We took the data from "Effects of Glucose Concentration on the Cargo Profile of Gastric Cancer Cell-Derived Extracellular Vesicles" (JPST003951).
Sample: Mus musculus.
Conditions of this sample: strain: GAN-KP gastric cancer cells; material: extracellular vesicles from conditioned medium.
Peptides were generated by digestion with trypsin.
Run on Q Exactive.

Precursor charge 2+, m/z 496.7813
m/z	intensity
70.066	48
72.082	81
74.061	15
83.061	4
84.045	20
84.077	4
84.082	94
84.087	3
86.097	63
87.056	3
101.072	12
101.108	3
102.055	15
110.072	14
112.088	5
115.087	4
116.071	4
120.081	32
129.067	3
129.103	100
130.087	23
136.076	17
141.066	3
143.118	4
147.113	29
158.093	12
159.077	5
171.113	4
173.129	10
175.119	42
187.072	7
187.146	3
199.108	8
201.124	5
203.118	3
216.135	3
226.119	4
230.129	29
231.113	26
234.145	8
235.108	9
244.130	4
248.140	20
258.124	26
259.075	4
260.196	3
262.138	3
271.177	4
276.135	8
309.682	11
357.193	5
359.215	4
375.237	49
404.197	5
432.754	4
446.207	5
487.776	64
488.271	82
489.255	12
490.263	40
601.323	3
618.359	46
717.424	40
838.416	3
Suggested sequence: QFVKDSIR, probability 0.99
Modified residues: none
Formula: C44H73N13O13
Calculated monoisotopic mass: 991.5451 Da
Mass error: +3.0 ppm
Organism: Mus musculus
Order not shown by the fragments: S6-I7
Fragment annotation:
m/z 175.119: y(1)
m/z 375.237: y(3)
m/z 490.263: y(4)
m/z 618.359: y(5)
m/z 309.682: y(5)(2+)
m/z 717.424: y(6)
m/z 359.215: y(6)(2+)
m/z 432.754: y(7)(2+)
m/z 276.135: b(2)
m/z 158.093: y(1)-NH3
m/z 271.177: y(2)-NH3
m/z 258.124: b(2)-H2O
m/z 357.193: b(3)-H2O
m/z 101.072: a(1)
m/z 248.140: a(2)
m/z 487.776: p-H2O(2+)
m/z 488.271: p-NH3(2+)
m/z 173.129: int. SI-CO
m/z 201.124: int. SI
m/z 216.135: int. KD-CO
m/z 244.130: int. KD
m/z 72.082: imm. V
m/z 84.045: imm. Q-NH3
m/z 84.082: imm. K-NH3
m/z 86.097: imm. L/I
m/z 101.108: imm. K
m/z 112.088: imm. R-NH3
m/z 120.081: imm. F